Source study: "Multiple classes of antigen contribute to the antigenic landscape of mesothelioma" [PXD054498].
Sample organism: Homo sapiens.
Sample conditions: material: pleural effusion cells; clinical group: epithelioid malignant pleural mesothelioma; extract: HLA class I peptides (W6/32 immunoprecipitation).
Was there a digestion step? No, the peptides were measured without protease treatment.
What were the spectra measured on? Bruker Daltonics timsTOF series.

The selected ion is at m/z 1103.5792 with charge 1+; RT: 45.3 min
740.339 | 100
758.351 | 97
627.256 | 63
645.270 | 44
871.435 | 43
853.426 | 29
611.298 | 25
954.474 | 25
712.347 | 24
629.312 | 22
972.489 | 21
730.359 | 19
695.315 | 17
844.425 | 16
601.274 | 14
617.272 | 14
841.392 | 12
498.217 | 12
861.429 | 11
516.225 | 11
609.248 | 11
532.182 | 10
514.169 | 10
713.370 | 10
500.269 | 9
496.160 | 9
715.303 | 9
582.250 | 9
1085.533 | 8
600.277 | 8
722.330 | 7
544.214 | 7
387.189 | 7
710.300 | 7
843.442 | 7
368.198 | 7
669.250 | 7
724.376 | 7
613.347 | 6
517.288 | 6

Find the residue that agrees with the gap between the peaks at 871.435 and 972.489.
It works out to 101.054, which fits threonine (T) (residue mass 101.048).

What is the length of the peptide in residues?
Number of residues: 10.

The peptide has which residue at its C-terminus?
L/I, leucine or isoleucine.

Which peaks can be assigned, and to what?
861.43 [y8], 544.21 [b5], 645.27 [b6], 758.35 [b7], 871.44 [b8], 972.49 [b9], 843.44 [y8-H2O], 627.26 [b6-H2O], 740.34 [b7-H2O], 853.43 [b8-H2O], 954.47 [b9-H2O], 516.23 [a5], 617.27 [a6], 730.36 [a7], 1085.53 [prec-H2O], 387.19 [int DGTI]

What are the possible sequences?
LEEDGTIITL (99%)

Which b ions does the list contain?
b5, b6, b7, b8 and b9.